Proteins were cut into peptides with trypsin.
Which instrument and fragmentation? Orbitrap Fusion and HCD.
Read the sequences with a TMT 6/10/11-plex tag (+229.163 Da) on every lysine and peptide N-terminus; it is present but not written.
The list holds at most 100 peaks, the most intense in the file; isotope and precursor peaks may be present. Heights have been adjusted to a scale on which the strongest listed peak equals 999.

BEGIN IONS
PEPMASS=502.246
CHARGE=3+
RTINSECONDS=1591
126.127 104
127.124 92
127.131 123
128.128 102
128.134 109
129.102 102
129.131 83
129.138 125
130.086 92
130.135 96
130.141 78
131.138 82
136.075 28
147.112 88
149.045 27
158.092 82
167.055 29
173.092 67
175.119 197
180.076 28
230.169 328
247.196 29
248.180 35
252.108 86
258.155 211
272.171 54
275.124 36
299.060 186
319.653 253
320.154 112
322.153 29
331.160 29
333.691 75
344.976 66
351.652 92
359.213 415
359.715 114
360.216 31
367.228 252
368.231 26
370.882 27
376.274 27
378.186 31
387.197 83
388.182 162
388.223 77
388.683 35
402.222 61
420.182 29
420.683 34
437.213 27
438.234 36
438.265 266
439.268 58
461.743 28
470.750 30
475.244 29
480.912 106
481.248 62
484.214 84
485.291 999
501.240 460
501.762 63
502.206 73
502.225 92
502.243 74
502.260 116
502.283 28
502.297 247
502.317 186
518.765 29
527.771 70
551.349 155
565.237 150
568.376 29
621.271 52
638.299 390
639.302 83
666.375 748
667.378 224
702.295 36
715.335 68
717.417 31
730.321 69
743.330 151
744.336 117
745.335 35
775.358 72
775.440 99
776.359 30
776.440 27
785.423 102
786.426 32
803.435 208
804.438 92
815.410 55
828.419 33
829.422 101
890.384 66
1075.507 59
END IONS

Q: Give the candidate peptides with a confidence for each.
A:
- HAIDHHNEM(ox)R, probability 99%

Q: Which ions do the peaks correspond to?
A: [(126.13, "reporter"), (127.12, "reporter"), (127.13, "reporter"), (128.13, "reporter"), (128.13, "reporter"), (129.13, "reporter"), (129.14, "reporter"), (130.14, "reporter"), (130.14, "reporter"), (131.14, "reporter"), (158.09, "y1-NH3"), (175.12, "y1"), (230.17, "cleaved tag"), (258.16, "y2-CH4SO"), (319.65, "y5-CH4SO(2+)"), (320.15, "y5-CH4SO(2+) 13C"), (322.15, "y2"), (333.69, "b4(2+)"), (351.65, "y5(2+)"), (367.23, "b1"), (368.23, "b1 13C"), (387.20, "y3-CH4SO"), (388.18, "y6-CH4SO(2+)"), (388.68, "y6-CH4SO(2+) 13C"), (402.22, "b5(2+)"), (420.18, "y6(2+)"), (437.21, "int. AIDH"), (438.27, "b2"), (439.27, "b2 13C"), (461.74, "b6-H2O(2+)"), (470.75, "b6(2+)"), (480.91, "precursor-CH4SO(3+)"), (481.25, "precursor-CH4SO(3+) 13C"), (501.24, "y4-CH4SO"), (502.24, "precursor(3+)"), (518.77, "b7-H2O(2+)"), (527.77, "b7(2+)"), (551.35, "b3"), (565.24, "y4"), (638.30, "y5-CH4SO"), (639.30, "y5-CH4SO 13C"), (666.38, "b4"), (667.38, "b4 13C"), (702.30, "y5"), (775.36, "y6-CH4SO"), (775.44, "a5"), (776.36, "y6-CH4SO 13C"), (776.44, "a5 13C"), (785.42, "b5-H2O"), (786.43, "b5-H2O 13C"), (803.44, "b5"), (804.44, "b5 13C"), (890.38, "y7-CH4SO")]

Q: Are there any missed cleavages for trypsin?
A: Missed cleavages: none.